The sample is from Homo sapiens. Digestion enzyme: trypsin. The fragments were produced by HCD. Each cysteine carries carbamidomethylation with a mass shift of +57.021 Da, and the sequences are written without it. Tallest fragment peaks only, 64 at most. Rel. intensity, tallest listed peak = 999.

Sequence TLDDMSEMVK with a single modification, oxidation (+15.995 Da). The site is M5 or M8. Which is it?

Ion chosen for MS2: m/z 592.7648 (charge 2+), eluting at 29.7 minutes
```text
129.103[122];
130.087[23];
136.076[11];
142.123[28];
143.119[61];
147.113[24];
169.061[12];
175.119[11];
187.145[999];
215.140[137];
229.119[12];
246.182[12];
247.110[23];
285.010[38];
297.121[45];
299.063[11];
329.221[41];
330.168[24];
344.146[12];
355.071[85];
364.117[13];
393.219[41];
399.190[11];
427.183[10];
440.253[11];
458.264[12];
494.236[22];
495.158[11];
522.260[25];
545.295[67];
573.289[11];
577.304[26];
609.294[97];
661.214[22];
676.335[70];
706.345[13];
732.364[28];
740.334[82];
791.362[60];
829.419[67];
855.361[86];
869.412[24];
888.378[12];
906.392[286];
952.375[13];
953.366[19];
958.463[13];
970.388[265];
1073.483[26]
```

M8 carries the modification: TLDDMSEM[Oxidation]VK. M8 accounts for y3+ at 393.219, y4+ at 522.260 and y5+ at 609.294, which M5 cannot do.

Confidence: 99%
Peak annotations: 129.103: y1-H2O+; 130.087: y1-NH3+; 147.113: y1+; 187.145: a2+; 215.140: b2+; 229.119: internal-LD; 246.182: y2+; 247.110: internal-M[Oxidation]V; 329.221: y3-CH4SO+; 330.168: b3+; 344.146: internal-LDD; 364.117: internal-SEM[Oxidation]; 393.219: y3+; 427.183: b4-H2O+; 458.264: y4-CH4SO+; 495.158: internal-MSEM[Oxidation]; 522.260: y4+; 545.295: y5-CH4SO+; 609.294: y5+; 676.335: y6-CH4SO+; 740.334: y6+; 791.362: y7-CH4SO+; 855.361: y7+; 906.392: y8-CH4SO+; 952.375: y8-H2O+; 953.366: y8-NH3+; 970.388: y8+